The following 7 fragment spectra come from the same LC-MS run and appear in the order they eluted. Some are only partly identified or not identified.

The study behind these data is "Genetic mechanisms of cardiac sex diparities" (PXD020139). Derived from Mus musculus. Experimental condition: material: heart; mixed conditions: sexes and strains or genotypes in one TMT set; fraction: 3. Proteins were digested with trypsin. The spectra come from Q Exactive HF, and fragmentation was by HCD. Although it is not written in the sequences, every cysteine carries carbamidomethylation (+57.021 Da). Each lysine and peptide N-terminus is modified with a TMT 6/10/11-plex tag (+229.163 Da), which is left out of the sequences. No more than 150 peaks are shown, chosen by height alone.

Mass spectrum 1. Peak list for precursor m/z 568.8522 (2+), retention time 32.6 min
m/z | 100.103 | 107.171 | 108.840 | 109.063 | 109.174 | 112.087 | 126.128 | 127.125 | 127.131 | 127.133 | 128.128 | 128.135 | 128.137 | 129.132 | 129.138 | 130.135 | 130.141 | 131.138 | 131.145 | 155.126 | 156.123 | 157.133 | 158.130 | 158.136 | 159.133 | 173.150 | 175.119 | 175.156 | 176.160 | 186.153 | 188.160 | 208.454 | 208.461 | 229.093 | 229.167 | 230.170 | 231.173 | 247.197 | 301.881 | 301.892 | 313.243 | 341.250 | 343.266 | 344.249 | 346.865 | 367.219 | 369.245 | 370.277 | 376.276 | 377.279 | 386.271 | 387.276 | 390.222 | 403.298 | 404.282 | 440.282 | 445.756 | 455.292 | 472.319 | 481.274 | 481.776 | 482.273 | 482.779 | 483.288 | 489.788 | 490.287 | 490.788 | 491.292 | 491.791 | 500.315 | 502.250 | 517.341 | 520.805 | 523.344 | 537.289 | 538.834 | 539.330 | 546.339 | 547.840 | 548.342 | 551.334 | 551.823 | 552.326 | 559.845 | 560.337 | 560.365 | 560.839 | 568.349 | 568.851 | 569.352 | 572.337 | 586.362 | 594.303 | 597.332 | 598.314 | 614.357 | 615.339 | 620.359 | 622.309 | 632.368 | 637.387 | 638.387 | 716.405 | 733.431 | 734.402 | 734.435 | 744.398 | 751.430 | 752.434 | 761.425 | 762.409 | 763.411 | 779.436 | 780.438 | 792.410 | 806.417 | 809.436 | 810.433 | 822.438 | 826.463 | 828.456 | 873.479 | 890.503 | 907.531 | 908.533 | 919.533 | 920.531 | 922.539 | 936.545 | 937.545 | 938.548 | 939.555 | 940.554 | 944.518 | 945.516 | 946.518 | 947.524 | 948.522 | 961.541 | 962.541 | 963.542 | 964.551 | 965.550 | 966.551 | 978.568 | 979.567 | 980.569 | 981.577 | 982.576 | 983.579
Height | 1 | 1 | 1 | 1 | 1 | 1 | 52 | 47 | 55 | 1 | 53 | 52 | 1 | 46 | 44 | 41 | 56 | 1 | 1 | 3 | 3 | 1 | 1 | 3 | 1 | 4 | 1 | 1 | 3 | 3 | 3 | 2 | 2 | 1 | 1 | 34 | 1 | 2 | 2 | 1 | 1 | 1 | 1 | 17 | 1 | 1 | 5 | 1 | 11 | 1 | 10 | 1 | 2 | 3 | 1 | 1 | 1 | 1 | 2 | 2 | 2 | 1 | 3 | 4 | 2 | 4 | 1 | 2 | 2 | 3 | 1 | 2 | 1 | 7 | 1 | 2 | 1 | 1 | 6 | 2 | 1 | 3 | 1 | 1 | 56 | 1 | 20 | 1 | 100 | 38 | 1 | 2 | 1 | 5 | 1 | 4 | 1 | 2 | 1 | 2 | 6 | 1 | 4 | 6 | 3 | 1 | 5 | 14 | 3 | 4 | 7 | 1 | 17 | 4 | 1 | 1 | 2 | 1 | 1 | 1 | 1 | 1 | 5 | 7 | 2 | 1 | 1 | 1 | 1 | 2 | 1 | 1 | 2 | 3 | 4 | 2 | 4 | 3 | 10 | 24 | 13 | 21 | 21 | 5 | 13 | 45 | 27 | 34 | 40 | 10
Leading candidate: no confident match

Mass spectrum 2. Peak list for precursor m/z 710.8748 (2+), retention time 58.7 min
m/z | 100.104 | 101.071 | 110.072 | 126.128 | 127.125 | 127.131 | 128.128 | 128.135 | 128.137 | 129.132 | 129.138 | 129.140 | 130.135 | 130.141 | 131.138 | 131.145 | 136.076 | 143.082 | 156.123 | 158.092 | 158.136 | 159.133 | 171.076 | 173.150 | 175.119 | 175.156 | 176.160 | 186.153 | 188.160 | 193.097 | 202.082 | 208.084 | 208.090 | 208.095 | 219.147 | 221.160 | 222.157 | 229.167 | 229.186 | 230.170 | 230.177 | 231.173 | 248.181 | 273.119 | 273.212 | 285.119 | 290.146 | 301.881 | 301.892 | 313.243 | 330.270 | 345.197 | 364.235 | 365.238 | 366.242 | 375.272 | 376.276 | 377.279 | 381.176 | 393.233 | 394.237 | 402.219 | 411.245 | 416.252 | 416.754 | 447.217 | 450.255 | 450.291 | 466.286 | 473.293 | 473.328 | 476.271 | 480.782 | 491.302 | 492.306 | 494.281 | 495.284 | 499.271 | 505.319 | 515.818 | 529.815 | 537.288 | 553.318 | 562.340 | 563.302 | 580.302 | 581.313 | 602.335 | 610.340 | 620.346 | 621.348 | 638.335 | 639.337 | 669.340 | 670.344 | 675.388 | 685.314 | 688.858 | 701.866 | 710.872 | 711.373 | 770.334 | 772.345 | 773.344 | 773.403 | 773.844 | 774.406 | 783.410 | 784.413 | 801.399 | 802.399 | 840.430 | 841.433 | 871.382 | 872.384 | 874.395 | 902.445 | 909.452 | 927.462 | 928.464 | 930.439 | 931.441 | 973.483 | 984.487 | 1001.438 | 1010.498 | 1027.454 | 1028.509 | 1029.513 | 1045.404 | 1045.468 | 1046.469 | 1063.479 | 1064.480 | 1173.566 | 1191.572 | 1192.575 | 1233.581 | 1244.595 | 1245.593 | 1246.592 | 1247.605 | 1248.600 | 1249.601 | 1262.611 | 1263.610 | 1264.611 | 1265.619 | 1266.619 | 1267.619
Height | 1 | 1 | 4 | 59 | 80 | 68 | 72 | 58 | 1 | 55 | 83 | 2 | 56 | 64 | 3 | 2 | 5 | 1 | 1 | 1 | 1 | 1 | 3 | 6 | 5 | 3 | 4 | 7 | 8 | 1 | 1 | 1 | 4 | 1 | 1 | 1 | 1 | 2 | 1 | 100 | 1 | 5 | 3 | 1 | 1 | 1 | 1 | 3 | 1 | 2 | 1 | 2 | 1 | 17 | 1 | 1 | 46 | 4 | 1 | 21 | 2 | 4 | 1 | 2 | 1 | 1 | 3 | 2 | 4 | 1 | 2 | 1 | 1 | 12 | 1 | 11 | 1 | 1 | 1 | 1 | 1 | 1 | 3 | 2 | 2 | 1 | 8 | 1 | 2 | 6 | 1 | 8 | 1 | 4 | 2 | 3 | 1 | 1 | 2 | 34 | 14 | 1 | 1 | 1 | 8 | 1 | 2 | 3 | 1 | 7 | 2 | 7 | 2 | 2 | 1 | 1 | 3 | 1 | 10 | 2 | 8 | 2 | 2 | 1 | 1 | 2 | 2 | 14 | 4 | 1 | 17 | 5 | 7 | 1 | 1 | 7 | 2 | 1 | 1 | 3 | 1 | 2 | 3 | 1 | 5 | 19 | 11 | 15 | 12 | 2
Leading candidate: YTSSDFDK
Confidence: 30%
Next best: something else - 70%
Annotated peaks: 376.28 [y1]; 491.30 [y2]; 840.43 [y5]; 927.46 [y6]; 1028.51 [y7]; 393.23 [b1]; 494.28 [b2]; 581.31 [b3]; 930.44 [b6]; 1045.47 [b7]; 473.29 [y2-H2O]; 909.45 [y6-H2O]; 1010.50 [y7-H2O]; 476.27 [b2-H2O]; 563.30 [b3-H2O]; 1027.45 [b7-H2O]; 365.24 [a1]; 466.29 [a2]; 553.32 [a3]; 902.45 [a6]; 701.87 [parent-H2O^2]; 710.87 [parent^2]; 136.08 [immonium Y]; 230.17 [whole tag]; 126.13 [tag reporter]; 127.13 [tag reporter]; 127.13 [tag reporter]; 128.13 [tag reporter]; 128.14 [tag reporter]; 128.14 [tag reporter]; 129.13 [tag reporter]; 129.14 [tag reporter]; 129.14 [tag reporter]; 130.14 [tag reporter]; 130.14 [tag reporter]; 131.14 [tag reporter]; 131.15 [tag reporter]; 231.17 [whole tag 13C]; 366.24 [a1 13C]; 377.28 [y1 13C]; 394.24 [b1 13C]; 492.31 [y2 13C]; 495.28 [b2 13C]; 711.37 [parent^2 13C]; 841.43 [y5 13C]; 928.46 [y6 13C]; 931.44 [b6 13C]; 1029.51 [y7 13C]; 1046.47 [b7 13C]

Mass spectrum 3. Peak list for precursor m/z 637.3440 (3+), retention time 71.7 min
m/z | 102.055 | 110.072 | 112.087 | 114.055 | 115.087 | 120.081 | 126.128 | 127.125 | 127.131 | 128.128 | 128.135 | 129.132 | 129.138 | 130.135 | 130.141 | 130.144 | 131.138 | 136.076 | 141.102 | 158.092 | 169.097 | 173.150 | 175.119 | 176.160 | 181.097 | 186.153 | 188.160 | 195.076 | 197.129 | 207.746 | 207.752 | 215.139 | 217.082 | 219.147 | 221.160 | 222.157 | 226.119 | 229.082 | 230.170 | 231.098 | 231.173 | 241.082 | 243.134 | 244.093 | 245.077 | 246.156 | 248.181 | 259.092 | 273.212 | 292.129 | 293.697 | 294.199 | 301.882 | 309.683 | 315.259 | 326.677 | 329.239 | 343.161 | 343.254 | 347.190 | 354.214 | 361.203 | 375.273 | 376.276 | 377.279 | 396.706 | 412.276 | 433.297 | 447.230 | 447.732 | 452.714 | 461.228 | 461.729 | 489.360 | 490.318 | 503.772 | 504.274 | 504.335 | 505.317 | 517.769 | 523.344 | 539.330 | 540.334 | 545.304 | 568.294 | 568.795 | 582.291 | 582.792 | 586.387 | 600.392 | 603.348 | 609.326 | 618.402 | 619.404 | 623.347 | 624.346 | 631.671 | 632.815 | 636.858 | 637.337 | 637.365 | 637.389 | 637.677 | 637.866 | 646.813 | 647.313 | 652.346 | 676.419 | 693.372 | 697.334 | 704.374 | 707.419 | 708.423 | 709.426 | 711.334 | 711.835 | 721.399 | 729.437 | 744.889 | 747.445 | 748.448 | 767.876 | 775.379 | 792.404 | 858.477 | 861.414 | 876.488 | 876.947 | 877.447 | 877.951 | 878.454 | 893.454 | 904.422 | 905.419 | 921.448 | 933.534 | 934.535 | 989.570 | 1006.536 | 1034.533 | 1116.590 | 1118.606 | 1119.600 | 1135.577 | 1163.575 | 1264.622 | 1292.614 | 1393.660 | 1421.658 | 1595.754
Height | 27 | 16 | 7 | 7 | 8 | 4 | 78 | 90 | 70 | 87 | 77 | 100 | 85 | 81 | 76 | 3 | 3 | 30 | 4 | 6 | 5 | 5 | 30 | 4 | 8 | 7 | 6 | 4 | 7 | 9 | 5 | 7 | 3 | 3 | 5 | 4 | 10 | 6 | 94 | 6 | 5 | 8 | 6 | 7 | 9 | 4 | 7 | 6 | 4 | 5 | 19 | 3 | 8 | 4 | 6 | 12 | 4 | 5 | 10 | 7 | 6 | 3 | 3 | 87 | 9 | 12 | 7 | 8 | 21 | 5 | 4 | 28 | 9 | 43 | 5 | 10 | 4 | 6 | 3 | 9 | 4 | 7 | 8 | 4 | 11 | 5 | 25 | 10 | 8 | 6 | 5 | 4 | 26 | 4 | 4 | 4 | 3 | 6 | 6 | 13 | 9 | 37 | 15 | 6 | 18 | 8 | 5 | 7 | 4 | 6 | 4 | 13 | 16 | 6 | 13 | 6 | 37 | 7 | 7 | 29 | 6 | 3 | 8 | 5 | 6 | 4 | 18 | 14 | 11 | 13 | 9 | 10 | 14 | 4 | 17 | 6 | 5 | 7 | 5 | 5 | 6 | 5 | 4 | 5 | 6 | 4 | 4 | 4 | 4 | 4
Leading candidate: no peptide assigned

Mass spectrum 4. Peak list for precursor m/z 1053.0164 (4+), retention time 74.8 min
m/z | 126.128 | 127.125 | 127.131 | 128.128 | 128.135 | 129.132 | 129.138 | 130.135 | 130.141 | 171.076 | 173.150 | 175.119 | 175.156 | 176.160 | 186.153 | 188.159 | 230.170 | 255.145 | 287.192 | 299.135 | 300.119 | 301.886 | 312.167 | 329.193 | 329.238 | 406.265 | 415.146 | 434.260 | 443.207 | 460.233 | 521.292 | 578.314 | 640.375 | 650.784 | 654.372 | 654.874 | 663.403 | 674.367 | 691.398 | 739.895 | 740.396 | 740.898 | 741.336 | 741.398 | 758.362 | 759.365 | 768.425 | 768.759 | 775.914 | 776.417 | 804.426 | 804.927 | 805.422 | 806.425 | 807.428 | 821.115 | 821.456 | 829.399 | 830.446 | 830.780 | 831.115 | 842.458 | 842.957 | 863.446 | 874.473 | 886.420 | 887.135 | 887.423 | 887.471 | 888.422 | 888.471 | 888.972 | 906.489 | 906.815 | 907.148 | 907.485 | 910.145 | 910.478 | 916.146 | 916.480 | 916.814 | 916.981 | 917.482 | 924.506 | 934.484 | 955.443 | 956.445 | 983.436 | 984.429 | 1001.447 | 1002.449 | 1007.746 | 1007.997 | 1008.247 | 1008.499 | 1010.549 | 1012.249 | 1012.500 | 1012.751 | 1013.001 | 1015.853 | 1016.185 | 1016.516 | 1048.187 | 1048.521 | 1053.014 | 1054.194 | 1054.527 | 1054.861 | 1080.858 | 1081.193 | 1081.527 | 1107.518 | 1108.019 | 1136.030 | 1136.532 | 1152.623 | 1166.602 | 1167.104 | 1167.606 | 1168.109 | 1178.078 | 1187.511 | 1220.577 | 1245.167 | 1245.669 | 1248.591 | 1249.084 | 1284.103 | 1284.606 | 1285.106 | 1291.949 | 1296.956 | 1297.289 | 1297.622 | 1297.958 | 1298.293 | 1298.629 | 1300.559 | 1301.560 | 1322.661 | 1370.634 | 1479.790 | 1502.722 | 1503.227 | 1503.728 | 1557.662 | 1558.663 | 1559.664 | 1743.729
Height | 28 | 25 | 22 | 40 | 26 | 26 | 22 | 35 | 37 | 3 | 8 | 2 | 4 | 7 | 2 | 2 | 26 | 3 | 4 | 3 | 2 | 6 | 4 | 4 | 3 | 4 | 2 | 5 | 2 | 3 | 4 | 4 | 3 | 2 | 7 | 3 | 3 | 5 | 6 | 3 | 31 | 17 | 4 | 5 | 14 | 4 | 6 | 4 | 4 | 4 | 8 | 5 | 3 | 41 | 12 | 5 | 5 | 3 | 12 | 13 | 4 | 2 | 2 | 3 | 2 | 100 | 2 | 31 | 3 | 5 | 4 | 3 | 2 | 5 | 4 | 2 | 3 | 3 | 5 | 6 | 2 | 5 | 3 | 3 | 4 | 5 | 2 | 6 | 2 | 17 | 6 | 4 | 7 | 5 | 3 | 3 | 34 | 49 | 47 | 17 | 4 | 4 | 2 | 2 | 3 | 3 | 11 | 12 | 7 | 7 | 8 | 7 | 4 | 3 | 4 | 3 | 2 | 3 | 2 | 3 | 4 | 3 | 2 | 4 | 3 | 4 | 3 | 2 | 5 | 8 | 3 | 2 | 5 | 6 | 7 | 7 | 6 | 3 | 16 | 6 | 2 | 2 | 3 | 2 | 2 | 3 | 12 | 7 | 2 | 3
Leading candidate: no confident match

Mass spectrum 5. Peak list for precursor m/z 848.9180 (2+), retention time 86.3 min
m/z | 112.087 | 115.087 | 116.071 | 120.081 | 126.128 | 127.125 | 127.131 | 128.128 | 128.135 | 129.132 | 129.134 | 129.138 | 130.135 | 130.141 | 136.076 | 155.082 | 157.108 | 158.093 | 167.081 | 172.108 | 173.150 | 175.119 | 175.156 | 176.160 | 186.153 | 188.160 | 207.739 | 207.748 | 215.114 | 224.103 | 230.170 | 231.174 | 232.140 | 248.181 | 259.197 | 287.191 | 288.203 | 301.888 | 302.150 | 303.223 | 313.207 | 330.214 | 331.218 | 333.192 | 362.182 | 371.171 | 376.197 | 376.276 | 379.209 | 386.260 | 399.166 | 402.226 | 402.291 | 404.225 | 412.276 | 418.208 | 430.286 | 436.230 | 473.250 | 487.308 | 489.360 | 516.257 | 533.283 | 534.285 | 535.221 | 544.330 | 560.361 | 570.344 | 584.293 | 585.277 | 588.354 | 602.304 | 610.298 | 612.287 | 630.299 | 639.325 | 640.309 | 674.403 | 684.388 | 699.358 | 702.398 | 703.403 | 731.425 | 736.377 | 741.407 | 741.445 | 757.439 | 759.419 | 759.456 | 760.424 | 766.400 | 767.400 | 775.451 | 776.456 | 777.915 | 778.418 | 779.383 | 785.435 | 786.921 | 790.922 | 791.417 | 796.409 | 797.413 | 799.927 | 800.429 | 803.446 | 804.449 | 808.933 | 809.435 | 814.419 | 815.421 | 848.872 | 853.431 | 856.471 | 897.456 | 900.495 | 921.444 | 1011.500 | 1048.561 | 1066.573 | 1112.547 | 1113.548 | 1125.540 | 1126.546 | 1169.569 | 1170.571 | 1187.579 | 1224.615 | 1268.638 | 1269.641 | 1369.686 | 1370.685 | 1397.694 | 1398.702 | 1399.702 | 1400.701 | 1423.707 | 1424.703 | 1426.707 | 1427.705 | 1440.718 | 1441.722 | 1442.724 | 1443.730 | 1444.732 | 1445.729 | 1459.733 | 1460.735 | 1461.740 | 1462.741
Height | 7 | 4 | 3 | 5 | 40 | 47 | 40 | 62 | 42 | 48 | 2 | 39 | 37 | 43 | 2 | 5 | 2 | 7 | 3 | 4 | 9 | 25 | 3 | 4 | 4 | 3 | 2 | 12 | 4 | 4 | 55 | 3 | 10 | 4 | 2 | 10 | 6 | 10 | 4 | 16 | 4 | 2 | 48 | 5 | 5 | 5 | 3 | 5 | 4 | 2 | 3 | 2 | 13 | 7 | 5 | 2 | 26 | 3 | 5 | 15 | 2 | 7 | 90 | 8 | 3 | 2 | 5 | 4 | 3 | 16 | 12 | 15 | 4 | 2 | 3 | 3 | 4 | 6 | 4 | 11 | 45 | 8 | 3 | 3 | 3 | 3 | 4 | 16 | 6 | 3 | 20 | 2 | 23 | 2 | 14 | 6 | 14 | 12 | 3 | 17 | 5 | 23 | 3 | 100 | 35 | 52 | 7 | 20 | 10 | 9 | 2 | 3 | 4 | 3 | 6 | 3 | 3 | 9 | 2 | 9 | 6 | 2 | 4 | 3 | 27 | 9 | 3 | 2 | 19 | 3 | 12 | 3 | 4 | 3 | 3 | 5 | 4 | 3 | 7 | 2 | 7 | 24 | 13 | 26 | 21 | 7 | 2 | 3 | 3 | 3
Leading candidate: unassigned

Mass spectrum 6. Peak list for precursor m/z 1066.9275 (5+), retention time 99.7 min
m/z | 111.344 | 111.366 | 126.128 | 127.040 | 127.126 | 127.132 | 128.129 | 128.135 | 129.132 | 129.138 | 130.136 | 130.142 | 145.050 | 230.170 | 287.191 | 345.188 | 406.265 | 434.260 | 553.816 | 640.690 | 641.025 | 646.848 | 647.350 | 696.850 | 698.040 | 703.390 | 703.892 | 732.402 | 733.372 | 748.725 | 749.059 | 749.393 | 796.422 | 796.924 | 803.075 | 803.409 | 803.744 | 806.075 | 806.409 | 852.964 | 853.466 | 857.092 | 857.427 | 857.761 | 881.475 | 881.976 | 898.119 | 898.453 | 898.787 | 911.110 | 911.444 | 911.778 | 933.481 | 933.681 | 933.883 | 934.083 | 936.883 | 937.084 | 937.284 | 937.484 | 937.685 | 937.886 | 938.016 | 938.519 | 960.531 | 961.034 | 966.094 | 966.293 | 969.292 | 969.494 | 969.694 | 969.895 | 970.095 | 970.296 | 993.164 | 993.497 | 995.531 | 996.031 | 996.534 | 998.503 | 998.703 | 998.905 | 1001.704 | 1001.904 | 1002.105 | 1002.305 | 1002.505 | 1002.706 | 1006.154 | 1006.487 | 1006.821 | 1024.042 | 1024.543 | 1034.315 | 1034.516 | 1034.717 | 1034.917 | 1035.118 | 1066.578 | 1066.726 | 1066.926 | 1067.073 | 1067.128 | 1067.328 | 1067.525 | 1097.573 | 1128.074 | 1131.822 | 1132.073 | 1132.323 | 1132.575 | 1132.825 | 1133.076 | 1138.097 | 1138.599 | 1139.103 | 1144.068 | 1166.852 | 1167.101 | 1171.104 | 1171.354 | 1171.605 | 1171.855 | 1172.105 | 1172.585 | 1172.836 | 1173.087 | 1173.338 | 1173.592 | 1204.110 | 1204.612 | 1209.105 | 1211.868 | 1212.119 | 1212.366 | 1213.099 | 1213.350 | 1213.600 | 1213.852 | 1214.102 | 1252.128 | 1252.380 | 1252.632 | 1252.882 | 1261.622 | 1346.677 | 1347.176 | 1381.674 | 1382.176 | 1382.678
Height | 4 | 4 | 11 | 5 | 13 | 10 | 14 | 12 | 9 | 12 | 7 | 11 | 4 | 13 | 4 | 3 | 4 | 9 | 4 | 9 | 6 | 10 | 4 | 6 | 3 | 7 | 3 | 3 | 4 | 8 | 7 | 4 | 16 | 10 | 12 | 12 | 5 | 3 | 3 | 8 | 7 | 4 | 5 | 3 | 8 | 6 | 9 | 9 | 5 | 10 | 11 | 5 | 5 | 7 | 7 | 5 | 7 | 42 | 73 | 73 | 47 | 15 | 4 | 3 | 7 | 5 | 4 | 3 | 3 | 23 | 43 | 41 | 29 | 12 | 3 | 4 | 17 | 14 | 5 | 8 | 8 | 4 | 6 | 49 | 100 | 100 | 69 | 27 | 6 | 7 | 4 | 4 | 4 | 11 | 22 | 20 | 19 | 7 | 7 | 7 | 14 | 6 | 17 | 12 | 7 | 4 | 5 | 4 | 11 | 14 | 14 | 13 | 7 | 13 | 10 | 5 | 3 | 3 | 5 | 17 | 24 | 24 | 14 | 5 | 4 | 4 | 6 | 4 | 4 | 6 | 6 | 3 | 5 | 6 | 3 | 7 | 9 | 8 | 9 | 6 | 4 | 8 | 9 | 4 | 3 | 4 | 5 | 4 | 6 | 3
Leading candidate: no peptide assigned

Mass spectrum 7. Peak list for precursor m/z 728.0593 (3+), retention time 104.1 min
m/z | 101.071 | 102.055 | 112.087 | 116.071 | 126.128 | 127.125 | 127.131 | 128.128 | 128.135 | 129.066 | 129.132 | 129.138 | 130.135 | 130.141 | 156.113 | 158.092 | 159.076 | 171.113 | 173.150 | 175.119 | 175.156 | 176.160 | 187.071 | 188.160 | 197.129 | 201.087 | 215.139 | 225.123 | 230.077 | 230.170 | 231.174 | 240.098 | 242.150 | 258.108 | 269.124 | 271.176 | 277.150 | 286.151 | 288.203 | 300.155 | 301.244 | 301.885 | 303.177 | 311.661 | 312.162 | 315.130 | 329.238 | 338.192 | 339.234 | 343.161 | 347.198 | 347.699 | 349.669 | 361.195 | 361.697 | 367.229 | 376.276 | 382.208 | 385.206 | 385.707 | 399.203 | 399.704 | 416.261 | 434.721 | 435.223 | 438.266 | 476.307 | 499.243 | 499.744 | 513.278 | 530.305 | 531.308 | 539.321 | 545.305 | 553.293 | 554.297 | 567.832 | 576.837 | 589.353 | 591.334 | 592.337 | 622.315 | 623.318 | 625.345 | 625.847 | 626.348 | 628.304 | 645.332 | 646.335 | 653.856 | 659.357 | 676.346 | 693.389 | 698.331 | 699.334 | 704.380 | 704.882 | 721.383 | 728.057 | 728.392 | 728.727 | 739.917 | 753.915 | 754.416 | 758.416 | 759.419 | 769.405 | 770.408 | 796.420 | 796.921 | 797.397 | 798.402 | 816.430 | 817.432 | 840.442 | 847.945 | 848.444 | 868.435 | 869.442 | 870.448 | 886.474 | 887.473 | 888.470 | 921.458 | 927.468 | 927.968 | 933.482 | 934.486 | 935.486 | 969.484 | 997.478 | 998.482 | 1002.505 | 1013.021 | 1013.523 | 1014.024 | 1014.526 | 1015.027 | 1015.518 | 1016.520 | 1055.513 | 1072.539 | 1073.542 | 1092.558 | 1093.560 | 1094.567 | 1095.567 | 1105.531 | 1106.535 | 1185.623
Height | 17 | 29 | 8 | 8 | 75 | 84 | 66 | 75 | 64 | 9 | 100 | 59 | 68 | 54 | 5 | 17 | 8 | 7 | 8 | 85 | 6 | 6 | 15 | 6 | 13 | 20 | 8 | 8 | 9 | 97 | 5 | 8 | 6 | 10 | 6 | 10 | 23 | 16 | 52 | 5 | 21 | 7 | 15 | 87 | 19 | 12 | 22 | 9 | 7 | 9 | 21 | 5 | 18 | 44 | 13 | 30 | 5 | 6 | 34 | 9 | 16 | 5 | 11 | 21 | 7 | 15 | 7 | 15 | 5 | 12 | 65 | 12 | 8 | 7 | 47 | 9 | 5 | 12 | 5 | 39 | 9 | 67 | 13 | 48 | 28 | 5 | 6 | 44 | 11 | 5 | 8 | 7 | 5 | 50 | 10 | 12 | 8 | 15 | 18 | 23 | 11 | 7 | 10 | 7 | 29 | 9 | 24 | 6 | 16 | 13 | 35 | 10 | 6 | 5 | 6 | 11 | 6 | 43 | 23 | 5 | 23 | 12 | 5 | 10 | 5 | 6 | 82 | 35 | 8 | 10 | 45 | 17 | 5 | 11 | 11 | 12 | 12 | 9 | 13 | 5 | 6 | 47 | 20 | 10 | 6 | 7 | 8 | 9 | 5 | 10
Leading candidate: no peptide assigned